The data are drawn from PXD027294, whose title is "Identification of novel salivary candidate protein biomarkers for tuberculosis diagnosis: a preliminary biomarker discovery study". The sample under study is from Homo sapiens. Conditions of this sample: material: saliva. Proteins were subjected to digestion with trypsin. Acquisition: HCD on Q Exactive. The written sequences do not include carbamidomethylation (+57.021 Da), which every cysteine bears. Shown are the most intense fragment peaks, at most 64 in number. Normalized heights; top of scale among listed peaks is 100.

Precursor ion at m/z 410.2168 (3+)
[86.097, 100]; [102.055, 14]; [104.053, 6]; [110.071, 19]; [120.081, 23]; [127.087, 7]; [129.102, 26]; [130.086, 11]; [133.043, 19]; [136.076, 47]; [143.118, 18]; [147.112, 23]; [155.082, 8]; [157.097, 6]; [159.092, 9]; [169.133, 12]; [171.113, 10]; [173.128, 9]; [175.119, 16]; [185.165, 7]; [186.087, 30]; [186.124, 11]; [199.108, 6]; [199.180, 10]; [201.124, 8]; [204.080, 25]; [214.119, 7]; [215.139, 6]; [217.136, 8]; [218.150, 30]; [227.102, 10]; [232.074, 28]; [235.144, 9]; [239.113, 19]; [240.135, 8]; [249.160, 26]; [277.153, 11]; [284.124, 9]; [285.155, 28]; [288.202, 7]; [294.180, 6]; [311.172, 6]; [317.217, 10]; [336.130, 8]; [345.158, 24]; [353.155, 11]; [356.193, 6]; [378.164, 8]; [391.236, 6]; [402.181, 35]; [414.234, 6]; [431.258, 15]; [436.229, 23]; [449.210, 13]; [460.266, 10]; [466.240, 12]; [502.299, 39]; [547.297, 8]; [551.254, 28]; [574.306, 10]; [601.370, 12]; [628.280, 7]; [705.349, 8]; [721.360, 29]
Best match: CALGPEVANVAK [99%]
Formula: C52H89N15O17S; Error: +0.3 ppm; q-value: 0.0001; From protein: Polymeric immunoglobulin receptor (PIGR, P01833); Residues: 257-268; Organism: Homo sapiens; Specificity: one end was not made by the enzyme; Residues the ladder does not order: C1-A2, P5-E6
Annotation:
[86.097, 100] imm. L/I; [102.055, 14] imm. E; [104.053, 6] unassigned; [110.071, 19] unassigned; [120.081, 23] unassigned; [127.087, 7] unassigned; [129.102, 26] y1-H2O; [130.086, 11] y1-NH3; [133.043, 19] a1; [136.076, 47] unassigned; [143.118, 18] unassigned; [147.112, 23] y1; [155.082, 8] unassigned; [157.097, 6] unassigned; [159.092, 9] unassigned; [169.133, 12] unassigned; [171.113, 10] unassigned; [173.128, 9] unassigned; [175.119, 16] unassigned; [185.165, 7] unassigned; [186.087, 30] unassigned; [186.124, 11] unassigned; [199.108, 6] unassigned; [199.180, 10] unassigned; [201.124, 8] y2-NH3; [204.080, 25] a2; [214.119, 7] unassigned; [215.139, 6] unassigned; [217.136, 8] unassigned; [218.150, 30] y2; [227.102, 10] unassigned; [232.074, 28] b2; [235.144, 9] unassigned; [239.113, 19] unassigned; [240.135, 8] unassigned; [249.160, 26] unassigned; [277.153, 11] unassigned; [284.124, 9] internal-GPE; [285.155, 28] internal-VAN; [288.202, 7] unassigned; [294.180, 6] unassigned; [311.172, 6] unassigned; [317.217, 10] y3; [336.130, 8] unassigned; [345.158, 24] b3; [353.155, 11] unassigned; [356.193, 6] internal-ANVA; [378.164, 8] unassigned; [391.236, 6] unassigned; [402.181, 35] b4; [414.234, 6] y8^2+; [431.258, 15] y4; [436.229, 23] unassigned; [449.210, 13] unassigned; [460.266, 10] unassigned; [466.240, 12] unassigned; [502.299, 39] y5; [547.297, 8] unassigned; [551.254, 28] unassigned; [574.306, 10] unassigned; [601.370, 12] y6; [628.280, 7] b6; [705.349, 8] unassigned; [721.360, 29] unassigned